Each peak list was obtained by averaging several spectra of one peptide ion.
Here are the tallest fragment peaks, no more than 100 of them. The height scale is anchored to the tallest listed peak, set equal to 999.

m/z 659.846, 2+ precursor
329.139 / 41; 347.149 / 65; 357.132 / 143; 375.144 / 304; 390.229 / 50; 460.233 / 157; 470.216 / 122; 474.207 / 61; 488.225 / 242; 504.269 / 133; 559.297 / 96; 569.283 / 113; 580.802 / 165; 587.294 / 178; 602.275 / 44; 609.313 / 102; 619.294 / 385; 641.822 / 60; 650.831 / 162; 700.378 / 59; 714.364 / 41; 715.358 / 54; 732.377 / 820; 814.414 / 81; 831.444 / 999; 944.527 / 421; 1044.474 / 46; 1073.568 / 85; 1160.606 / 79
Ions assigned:
390.229,y3 +DKK
504.269,y4 +N
619.294,y5 +D
732.377,y6 +I
831.444,y7 +V
944.527,y8 +I
1073.568,y9 +E
1160.606,y10 +S
580.802,y10^2
609.313,y11^2 +G
375.144,b4
488.225,b5 +I
587.294,b6 +V
700.378,b7 +I
1044.474,b10 +DND
602.275,y5-NH3
714.364,y6-H2O
715.358,y6-NH3
814.414,y7-NH3
357.132,b4-H2O
470.216,b5-H2O
569.283,b6-H2O
347.149,a4
460.233,a5
559.297,a6
650.831,precursor-H2O^2
Potential peptides:
#1 TGSEIVIDNDKK	0.99
Modifications: none; Elemental formula: C55H95N15O22; Matched intensity: 97%; Stretches of unproven order: none

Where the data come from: Taxon: Zea mays. Precursors were fragmented using CID.